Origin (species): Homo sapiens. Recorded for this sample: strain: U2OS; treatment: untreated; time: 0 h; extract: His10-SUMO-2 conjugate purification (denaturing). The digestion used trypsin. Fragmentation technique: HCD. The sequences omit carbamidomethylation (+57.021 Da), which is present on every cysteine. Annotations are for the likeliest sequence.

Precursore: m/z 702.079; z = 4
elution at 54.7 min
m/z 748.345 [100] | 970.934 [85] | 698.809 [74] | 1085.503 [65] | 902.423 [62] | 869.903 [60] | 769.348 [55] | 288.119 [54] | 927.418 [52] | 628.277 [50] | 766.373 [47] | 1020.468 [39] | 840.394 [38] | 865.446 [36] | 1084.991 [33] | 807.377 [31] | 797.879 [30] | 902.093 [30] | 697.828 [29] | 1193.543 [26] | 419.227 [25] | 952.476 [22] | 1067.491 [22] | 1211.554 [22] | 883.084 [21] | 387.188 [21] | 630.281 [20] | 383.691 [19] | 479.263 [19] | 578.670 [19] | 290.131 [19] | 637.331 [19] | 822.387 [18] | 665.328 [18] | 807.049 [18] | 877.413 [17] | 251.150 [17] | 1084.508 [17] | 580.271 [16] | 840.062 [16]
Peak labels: [(628.277, "y(5)"), (630.281, "y(10)^2"), (698.809, "y(11)^2"), (748.345, "y(12)^2"), (797.879, "y(13)^2"), (869.903, "y(15)^2"), (580.271, "y(15)^3"), (927.418, "y(16)^2"), (970.934, "y(17)^2"), (1020.468, "y(18)^2"), (1084.991, "y(19)^2"), (769.348, "y(20)^3"), (807.049, "y(21)^3"), (840.062, "y(22)^3"), (883.084, "y(23)^3"), (902.093, "y(24)^3"), (288.119, "b(3)"), (387.188, "b(4)"), (637.331, "b(6)"), (766.373, "b(7)"), (383.691, "b(7)^2"), (865.446, "b(8)"), (952.476, "b(9)"), (1067.491, "b(10)"), (1211.554, "b(12)"), (1193.543, "b(12)-H2O"), (697.828, "precursor-NH3^4"), (251.150, "internal LH"), (479.263, "internal EVLH"), (807.377, "y(21)^3 iso1"), (840.394, "y(22)^3 iso1"), (902.423, "y(24)^3 iso1")]
Match: TGEVLHEVSN(deam)GSVVHRLCSDSCFSK (secure, 99%)
Monoisotopic mass: 2804.2858 Da; Explained intensity: 86%; Bonds covered: 15 of 24; Protein's organism: Homo sapiens; Measured neutral mass: 2804.287 Da